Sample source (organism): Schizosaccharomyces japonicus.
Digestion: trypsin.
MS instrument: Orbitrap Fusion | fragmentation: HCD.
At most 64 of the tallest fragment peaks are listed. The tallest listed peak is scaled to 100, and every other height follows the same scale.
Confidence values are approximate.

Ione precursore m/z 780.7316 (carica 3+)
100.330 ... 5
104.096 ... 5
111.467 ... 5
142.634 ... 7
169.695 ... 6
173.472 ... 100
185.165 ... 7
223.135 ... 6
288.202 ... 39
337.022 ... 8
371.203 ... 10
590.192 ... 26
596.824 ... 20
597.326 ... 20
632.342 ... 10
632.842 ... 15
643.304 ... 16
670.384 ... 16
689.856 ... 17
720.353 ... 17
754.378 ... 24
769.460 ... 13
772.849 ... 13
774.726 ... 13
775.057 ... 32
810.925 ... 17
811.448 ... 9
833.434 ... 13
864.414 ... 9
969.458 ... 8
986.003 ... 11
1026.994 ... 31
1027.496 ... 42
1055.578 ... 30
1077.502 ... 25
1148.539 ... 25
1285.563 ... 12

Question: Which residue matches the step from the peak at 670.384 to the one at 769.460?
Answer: The residue matching the gap of 99.076 is valine (V), residue mass 99.068.

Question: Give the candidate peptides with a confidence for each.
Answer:
* RVDTVVVSAQHADEISTEDLR: 0.99

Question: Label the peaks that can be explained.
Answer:
- 288.20: y2
- 371.20: b3
- 596.82: b11^2
- 597.33: b11^2 13C
- 632.34: b12^2
- 632.84: b12^2 13C
- 643.30: y11^2
- 670.38: b6
- 689.86: b13^2
- 720.35: y6
- 754.38: b14^2
- 769.46: b7
- 774.73: prec-H2O^3
- 775.06: prec-NH3^3
- 810.93: b15^2
- 833.43: y7
- 1026.99: b19^2
- 1027.50: b19^2 13C
- 1055.58: b10
- 1077.50: y9
- 1148.54: y10